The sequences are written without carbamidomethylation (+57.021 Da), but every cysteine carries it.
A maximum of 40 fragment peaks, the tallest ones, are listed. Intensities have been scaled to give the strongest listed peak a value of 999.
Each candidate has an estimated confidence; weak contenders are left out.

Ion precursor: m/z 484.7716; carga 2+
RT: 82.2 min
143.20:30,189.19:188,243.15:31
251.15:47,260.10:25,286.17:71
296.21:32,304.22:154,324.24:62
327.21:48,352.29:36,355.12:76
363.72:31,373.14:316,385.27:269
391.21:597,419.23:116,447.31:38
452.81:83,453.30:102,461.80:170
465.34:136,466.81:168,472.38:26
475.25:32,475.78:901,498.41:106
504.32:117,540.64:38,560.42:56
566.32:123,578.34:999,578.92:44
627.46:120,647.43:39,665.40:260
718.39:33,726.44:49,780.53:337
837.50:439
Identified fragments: 189.19 y2 +GL | 304.22 y3 +D | 391.21 y4 +S | 504.32 y5 +L | 718.39 y7 +TL | 251.15 b2 +LH | 352.29 b3 +T | 465.34 b4 +L | 578.34 b5 +L | 665.40 b6 +S | 780.53 b7 +D | 837.50 b8 +G | 286.17 y3-H2O | 447.31 b4-H2O | 560.42 b5-H2O | 647.43 b6-H2O | 324.24 a3 | 419.23 b8++ or y8-H2O++ | 475.78 parent-H2O++
Leading candidate: LHTLLSDGL
Match confidence: 0.99
Mass error: -5.4 ppm
Share of listed intensity explained: 71%
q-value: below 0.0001
Source protein: ATP synthase subunit 5, mitochondrial (AB1Y20_004323, A0AB34IYH1)
Residues: 212-220
Organism: Prymnesium parvum
Neutral mass: 967.529 Da
Residues whose order the peaks leave open: L1-H2

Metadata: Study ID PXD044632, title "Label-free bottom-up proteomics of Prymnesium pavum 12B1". The sample was taken from Prymnesium parvum. Sample conditions: strain: 12B1; material: lyophilized cell pellet; extract: tryptic peptides (urea/SDS lysate). Protease for the digest: trypsin. Instrument = Orbitrap Fusion; fragmentation = CID. Fragment m/z values are accurate only to about 0.5.